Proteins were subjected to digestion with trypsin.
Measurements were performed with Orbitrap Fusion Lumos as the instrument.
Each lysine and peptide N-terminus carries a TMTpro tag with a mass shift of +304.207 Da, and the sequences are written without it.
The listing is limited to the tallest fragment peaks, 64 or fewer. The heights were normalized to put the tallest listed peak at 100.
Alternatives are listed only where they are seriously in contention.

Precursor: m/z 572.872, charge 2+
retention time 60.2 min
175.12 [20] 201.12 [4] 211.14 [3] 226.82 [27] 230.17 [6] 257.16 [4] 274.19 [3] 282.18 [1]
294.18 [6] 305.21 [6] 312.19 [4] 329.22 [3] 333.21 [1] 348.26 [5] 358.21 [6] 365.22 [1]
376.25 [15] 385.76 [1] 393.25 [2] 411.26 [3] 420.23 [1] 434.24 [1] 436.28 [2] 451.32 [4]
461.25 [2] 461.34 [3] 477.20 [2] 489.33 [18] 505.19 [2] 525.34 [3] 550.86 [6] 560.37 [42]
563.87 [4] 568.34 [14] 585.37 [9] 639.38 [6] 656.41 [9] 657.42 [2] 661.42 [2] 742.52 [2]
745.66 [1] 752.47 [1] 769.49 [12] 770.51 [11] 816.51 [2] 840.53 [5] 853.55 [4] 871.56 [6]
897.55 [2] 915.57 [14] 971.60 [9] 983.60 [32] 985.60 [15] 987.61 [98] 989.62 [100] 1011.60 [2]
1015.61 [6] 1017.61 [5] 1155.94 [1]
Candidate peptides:
  AIAPLTVR, 0.99
PTMs: only the fixed ones
Monoisotopic mass: 1143.7300 Da
Explained intensity: 37%
Bond coverage: 7 of 7
Neutral mass: 1143.729 Da
Order taken from the database: none
Ions assigned:
y1+	175.12
y2-NH3+	257.16
y2+	274.19
internal IAP	282.18
internal PLT-H2O	294.18
tag ion	305.21
internal PLT	312.19
a1+	348.26
y3-NH3+	358.21
b1+	376.25
internal PLTV	411.26
a2+	461.34
b2+	489.33
b3+	560.37
prec-H2O++	563.87
y5-NH3+	568.34
y5+	585.37
y6-NH3+	639.38
y6+	656.41
b4+	657.42
a5+	742.52
y7-NH3+	752.47
y7+	769.49
b5+	770.51
b6-H2O+	853.55
b6+	871.56